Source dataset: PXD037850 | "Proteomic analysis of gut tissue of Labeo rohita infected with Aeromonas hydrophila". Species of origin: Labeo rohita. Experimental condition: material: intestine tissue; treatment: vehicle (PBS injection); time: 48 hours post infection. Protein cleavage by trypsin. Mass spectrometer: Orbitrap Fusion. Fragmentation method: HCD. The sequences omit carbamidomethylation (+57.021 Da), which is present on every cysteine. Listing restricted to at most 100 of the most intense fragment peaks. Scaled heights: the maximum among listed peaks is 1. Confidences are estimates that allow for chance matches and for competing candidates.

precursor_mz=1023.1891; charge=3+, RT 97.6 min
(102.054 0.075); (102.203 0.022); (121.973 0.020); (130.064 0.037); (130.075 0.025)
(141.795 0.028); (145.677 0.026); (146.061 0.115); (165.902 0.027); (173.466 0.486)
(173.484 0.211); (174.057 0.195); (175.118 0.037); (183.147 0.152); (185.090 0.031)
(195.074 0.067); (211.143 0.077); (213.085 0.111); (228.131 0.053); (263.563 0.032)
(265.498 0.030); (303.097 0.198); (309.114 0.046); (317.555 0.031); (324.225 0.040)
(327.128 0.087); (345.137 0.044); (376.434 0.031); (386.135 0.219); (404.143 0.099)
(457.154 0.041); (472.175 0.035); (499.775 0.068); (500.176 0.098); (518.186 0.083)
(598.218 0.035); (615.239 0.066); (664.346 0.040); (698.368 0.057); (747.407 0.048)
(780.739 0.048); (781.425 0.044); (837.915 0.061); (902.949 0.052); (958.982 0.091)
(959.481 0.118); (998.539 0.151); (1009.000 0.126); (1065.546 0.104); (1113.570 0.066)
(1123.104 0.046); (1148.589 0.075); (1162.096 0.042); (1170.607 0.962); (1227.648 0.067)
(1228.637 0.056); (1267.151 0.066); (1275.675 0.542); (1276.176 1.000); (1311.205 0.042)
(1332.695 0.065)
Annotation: 175.118: y1, 998.539: y9, 499.775: y9^2+, 1113.570: y10, 1009.000: y18^2+, 1065.546: y19^2+, 1170.607: y21^2+, 1275.675: y23^2+, 1332.695: y24^2+, 174.057: b1, 303.097: b2, 404.143: b3, 518.186: b4, 615.239: b5, 1162.096: y21-NH3^2+, 1267.151: y23-NH3^2+, 386.135: b3-H2O, 500.176: b4-H2O, 598.218: b5-NH3, 146.061: a1, 183.147: internal-PI-CO, 211.143: internal-PI, 324.225: internal-IPI, 327.128: internal-ETN-H2O, 345.137: internal-ETN, 102.054: E immonium, 1276.176: y23^2+ isotope
Best hit: (+42.01)-METNPIPILTIQTTPFDDQRPGTNGLR [0.90]
Error: +0.3 ppm
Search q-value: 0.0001
Observed mass: 3066.545 Da
Order not fixed by the main ion series: P7-I8, T10-D17, Q19-L26